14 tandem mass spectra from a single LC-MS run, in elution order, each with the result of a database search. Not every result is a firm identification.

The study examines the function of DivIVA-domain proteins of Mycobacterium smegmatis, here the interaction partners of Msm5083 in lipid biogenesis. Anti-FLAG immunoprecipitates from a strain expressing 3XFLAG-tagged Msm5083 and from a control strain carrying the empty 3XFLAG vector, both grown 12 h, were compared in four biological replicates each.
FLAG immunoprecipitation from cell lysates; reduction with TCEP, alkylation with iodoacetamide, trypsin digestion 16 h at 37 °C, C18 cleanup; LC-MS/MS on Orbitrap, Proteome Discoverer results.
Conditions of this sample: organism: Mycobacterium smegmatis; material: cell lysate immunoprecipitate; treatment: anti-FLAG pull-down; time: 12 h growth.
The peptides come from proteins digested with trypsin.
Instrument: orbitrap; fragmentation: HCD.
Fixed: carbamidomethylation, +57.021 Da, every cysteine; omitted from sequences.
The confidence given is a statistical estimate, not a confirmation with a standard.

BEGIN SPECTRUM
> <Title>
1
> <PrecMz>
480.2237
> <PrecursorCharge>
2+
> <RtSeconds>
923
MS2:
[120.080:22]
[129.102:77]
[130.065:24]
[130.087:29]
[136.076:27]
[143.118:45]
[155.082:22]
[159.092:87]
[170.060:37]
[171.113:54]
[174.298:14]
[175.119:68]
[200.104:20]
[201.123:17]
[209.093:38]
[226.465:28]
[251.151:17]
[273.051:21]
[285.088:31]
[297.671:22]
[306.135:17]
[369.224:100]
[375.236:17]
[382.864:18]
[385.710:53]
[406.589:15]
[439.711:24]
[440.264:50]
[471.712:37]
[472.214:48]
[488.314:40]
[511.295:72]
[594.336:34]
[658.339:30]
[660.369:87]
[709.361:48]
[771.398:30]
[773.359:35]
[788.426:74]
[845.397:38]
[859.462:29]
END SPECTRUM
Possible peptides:
  WDM(ox)AAPPR - secure, 98%
Matched intensity: 35%
Peaks accounted for:
* 175.119 = y1
* 369.224 = y3
* 440.264 = y4
* 511.295 = y5
* 658.339 = y6
* 773.359 = y7
* 594.336 = y6-64
* 709.361 = y7-64
* 471.712 = parent-17^2
* 159.092 = W immonium
Probable second peptide in the scan: VAQGDLTVR (2+, m/z 479.77): b2 171.113, y3 375.236, y4 488.314, y6 660.369, y7 788.426, y8 859.462

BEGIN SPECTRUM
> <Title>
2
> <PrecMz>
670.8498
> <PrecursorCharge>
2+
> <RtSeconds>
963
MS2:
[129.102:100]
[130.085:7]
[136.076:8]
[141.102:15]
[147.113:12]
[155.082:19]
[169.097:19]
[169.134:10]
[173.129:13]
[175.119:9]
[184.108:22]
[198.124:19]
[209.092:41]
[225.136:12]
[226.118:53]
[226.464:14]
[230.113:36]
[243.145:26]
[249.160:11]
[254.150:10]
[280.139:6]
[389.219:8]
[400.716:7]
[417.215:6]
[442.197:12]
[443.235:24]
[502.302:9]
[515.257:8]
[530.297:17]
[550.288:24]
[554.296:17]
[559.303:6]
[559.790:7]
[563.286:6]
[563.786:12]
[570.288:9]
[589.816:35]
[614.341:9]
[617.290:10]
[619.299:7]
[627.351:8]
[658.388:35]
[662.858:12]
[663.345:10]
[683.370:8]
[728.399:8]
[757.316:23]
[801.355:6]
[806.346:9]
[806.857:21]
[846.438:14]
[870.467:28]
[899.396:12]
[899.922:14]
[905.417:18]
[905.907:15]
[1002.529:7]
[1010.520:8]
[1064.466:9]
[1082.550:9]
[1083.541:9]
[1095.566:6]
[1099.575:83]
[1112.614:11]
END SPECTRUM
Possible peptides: unknown

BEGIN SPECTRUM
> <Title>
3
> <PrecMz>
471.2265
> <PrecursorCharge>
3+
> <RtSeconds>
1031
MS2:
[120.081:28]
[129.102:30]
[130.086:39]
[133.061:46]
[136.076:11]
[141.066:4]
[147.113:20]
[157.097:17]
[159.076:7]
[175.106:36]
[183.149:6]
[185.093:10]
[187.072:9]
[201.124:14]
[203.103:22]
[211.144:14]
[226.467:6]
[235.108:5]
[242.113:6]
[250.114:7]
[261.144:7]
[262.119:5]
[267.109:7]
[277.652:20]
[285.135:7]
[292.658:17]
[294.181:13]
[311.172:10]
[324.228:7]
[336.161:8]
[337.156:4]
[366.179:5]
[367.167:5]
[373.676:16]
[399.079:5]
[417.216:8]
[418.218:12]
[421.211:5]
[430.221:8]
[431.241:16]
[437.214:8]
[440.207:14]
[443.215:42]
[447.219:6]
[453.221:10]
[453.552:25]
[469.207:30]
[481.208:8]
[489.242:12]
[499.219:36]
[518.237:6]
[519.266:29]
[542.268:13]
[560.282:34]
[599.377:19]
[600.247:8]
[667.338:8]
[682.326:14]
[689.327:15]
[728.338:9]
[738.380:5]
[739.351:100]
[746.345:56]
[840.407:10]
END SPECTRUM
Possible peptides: no confident match

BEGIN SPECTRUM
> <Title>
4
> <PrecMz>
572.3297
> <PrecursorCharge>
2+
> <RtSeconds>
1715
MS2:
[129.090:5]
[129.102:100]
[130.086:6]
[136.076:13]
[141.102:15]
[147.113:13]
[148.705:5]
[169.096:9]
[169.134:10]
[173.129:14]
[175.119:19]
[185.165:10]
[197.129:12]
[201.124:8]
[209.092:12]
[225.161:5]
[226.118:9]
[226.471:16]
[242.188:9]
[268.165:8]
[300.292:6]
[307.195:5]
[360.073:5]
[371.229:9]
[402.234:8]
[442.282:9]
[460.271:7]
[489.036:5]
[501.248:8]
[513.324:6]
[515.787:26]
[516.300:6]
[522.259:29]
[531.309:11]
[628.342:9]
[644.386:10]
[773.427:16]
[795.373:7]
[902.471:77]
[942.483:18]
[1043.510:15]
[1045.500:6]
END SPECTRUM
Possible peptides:
  LKEELAWVR - secure, 98%
Matched intensity: 32%
Peaks accounted for:
* 175.119 = y1
* 460.271 = y3
* 531.309 = y4
* 644.386 = y5
* 773.427 = y6
* 902.471 = y7
* 515.787 = y8^2
* 242.188 = b2
* 371.229 = b3
* 225.161 = b2-17

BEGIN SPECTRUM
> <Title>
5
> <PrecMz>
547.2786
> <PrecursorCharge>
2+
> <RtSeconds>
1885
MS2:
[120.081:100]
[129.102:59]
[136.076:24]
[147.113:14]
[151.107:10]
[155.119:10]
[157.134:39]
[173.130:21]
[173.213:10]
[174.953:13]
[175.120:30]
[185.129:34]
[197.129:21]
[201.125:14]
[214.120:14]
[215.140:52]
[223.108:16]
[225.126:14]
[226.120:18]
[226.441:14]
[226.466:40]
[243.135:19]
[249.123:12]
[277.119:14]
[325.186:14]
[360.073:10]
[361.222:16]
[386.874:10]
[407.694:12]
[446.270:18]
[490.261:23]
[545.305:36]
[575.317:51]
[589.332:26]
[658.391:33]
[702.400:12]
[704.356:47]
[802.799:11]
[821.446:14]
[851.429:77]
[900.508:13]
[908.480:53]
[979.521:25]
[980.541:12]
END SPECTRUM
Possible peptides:
  ELFEETGLR - probable, 90%
Matched intensity: 36%
Peaks accounted for:
* 175.120 = y1
* 446.270 = y4
* 575.317 = y5
* 704.356 = y6
* 851.429 = y7
* 243.135 = b2
* 225.126 = b2-18
* 215.140 = a2
* 120.081 = F immonium

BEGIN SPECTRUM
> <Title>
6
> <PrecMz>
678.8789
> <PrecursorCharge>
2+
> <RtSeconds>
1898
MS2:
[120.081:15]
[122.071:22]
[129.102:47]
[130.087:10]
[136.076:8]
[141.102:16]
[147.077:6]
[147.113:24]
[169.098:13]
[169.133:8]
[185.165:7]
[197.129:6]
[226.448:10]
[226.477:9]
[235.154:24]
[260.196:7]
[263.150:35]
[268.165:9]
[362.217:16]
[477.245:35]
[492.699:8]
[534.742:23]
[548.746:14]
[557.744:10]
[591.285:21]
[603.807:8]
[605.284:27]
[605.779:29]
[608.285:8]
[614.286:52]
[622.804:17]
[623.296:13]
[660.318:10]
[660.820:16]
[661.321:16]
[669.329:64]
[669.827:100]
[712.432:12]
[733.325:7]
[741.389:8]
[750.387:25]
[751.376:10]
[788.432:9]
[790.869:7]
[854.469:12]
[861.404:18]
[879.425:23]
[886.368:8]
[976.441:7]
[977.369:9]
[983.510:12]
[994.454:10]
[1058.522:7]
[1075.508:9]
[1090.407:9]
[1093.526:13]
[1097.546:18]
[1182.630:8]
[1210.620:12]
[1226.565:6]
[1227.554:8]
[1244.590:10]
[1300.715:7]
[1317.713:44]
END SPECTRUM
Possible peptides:
  RIQDEVLENLK - probable, 85%
Matched intensity: 14%
Peaks accounted for:
* 147.113 = y1
* 260.196 = y2
* 741.389 = b6
* 854.469 = b7
* 983.510 = b8
* 1097.546 = b9
* 1210.620 = b10
* 129.102 = y1-18
* 130.087 = y1-17
* 1182.630 = y10-18

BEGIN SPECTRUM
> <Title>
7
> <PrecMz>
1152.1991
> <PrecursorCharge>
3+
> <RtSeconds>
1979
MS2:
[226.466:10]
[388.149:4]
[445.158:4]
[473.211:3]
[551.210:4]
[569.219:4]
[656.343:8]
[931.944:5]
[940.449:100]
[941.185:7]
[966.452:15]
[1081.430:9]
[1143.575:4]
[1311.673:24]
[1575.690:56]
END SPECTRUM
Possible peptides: unidentified

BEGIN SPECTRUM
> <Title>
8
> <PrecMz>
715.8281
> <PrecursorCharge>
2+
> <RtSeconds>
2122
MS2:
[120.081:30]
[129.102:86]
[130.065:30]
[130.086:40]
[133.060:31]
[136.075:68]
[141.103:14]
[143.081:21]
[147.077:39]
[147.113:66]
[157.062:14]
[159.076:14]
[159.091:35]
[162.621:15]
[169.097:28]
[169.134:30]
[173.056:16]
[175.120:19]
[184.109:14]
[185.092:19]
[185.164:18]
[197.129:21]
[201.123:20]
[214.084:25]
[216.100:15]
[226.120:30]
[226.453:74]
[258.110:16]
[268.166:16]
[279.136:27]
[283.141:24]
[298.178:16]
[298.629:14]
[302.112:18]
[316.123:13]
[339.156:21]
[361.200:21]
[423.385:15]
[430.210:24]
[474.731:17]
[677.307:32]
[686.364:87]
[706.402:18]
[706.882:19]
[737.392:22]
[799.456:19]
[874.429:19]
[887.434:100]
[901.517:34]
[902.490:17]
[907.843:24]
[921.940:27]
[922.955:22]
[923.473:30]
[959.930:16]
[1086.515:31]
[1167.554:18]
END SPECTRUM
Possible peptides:
  AADSGDDLPVEWR - favoured, 80%
Peaks accounted for:
* 175.120 = y1
* 361.200 = y2
* 686.364 = y5
* 799.456 = y6
* 1086.515 = y9
* 143.081 = b2
* 258.110 = b3
* 159.091 = W immonium

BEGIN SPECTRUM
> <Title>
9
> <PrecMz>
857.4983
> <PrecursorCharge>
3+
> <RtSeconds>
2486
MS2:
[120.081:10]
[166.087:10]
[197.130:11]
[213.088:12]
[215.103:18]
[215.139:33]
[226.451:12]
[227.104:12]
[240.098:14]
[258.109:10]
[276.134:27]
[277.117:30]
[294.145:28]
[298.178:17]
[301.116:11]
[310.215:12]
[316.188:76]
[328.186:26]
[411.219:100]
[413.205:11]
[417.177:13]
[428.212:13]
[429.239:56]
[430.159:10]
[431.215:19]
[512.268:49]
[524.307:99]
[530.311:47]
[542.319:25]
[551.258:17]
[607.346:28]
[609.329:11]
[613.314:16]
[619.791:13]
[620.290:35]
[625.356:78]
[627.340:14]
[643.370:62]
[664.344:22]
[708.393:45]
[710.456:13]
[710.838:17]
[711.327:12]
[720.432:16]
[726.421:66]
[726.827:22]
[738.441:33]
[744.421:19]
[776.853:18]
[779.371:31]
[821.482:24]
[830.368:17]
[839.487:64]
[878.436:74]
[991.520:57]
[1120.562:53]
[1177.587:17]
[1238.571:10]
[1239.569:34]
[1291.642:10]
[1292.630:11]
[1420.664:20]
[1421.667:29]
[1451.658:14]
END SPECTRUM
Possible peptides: unknown

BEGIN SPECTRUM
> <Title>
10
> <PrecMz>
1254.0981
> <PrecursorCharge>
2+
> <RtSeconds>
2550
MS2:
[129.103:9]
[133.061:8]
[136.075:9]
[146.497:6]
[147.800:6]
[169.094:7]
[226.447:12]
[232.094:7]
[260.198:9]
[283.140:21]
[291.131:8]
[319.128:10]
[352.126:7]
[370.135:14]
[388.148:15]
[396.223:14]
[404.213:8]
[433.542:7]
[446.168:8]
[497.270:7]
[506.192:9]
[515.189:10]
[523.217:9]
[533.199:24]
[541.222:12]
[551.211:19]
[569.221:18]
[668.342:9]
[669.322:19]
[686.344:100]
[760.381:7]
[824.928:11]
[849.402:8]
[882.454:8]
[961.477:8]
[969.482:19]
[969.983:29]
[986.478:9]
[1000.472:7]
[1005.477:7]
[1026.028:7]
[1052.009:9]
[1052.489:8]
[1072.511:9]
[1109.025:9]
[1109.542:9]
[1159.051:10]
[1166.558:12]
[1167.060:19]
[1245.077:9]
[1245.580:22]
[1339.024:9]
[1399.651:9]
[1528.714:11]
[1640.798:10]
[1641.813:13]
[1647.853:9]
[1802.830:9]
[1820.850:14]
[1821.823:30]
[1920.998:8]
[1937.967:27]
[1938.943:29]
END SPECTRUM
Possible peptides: no confident match

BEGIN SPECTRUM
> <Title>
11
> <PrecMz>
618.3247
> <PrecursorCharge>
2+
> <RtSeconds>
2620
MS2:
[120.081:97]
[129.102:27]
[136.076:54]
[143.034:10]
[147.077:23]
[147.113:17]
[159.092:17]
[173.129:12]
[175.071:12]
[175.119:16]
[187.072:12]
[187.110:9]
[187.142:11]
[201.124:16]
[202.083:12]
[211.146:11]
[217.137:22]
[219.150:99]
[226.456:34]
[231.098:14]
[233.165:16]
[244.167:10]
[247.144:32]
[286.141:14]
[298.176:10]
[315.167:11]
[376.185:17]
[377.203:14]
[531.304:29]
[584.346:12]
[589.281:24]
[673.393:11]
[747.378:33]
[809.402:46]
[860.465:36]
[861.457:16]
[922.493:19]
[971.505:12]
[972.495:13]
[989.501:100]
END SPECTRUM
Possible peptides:
  FVELTDAVWR - probable, 85%
Matched intensity: 51%
Peaks accounted for:
* 175.119 = y1
* 531.304 = y4
* 747.378 = y6
* 860.465 = y7
* 989.501 = y8
* 247.144 = b2
* 376.185 = b3
* 971.505 = y8-18
* 219.150 = a2
* 187.072 = int. DA
* 286.141 = int. DAV
* 120.081 = F immonium
* 159.092 = W immonium

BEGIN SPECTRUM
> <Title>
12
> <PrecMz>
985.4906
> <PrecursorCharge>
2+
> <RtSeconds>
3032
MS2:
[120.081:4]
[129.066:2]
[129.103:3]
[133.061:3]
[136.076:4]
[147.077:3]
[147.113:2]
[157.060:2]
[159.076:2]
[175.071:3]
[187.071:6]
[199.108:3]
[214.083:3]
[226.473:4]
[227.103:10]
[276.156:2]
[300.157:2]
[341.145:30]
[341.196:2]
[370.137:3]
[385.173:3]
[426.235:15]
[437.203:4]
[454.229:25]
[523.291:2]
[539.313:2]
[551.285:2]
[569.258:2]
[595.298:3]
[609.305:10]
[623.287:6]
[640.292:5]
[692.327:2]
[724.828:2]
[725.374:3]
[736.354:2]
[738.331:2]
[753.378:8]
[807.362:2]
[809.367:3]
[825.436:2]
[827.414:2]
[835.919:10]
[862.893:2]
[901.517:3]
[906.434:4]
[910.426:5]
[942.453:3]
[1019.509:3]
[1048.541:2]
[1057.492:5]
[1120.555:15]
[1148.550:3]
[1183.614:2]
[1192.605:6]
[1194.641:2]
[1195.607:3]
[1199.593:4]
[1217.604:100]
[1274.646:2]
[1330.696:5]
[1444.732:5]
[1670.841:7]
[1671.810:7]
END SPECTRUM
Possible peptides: no confident match

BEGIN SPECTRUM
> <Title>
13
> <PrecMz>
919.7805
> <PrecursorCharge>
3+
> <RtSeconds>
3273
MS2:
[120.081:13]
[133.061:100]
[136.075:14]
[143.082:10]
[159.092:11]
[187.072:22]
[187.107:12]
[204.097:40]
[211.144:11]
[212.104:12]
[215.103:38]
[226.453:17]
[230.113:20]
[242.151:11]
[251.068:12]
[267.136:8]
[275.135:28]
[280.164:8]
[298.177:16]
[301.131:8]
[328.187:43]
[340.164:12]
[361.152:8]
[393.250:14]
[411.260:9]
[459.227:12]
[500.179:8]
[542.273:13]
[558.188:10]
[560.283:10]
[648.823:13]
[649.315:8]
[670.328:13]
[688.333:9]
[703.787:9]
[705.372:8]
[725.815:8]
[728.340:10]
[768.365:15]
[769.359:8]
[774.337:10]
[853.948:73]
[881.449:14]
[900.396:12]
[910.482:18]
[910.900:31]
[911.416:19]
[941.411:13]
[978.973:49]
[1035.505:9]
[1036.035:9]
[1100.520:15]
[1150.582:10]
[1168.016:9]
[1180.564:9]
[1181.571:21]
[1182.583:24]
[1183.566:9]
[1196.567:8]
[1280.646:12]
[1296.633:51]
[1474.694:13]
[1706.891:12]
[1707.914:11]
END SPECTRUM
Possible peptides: unassigned

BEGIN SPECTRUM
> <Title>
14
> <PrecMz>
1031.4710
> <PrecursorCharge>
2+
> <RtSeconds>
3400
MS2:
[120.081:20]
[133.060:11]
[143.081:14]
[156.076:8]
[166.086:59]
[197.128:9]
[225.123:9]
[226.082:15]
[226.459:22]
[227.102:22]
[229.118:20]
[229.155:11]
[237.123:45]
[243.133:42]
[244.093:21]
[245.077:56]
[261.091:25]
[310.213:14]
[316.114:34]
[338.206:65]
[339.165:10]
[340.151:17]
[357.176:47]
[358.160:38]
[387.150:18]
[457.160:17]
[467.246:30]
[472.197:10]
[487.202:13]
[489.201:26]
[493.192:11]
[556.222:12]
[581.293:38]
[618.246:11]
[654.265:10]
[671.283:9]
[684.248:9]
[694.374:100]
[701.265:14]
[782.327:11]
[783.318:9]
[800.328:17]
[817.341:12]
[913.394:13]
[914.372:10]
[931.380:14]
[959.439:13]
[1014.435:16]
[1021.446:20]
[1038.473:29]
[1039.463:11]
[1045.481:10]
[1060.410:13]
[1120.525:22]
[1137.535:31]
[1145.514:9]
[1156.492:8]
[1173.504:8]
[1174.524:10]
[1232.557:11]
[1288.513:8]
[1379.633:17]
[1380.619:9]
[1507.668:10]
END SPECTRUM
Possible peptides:
  (pyro)-QIIENLDNDVMELDEAAF - secure, 99%
Matched intensity: 53%
Peaks accounted for:
* 166.086 = y1
* 237.123 = y2
* 225.123 = b2
* 338.206 = b3
* 467.246 = b4
* 581.293 = b5
* 694.374 = b6
* 1038.473 = b9
* 1137.535 = b10
* 1021.446 = b9-17
* 1120.525 = b10-17
* 197.128 = a2
* 310.213 = a3
* 316.114 = int. DEA
* 339.165 = int. IEN-18
* 340.151 = int. ELD-18
* 357.176 = int. IEN
* 358.160 = int. ELD
* 387.150 = int. DEAA
* 487.202 = int. ELDE
* 489.201 = int. MELD
* 120.081 = F immonium